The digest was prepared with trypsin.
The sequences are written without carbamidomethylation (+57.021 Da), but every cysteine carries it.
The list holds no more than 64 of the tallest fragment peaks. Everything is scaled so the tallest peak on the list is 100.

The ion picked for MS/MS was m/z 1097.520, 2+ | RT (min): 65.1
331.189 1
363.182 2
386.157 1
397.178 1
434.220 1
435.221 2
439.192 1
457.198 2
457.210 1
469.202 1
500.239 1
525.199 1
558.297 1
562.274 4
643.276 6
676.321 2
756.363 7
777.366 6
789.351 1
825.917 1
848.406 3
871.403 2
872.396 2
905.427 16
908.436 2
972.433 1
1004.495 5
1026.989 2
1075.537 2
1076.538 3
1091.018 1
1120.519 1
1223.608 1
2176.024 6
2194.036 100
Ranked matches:
1. AAGQEWLDTFAVGATNGAATDK | very strong, 99%
Modifications: none; Formula: C95H144N26O34; Calculated mass: 2193.0338 Da; Share of listed intensity explained: 85%; Backbone bonds with an ion: 14 of 21; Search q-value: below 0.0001; Observed mass: 2193.025 Da
Labelled peaks:
p+: 2194.04
y10+: 905.43
b7+: 756.36
y8+: 777.37
b6+: 643.28
y11+: 1004.50
y6+: 562.27
y9+: 848.41
y12+ M+1: 1076.54
y12+: 1075.54
y7+: 676.32
b8+: 871.40
y3+: 363.18
b5-H2O+: 439.19
b9+: 972.43
b5+: 457.21
y4+: 434.22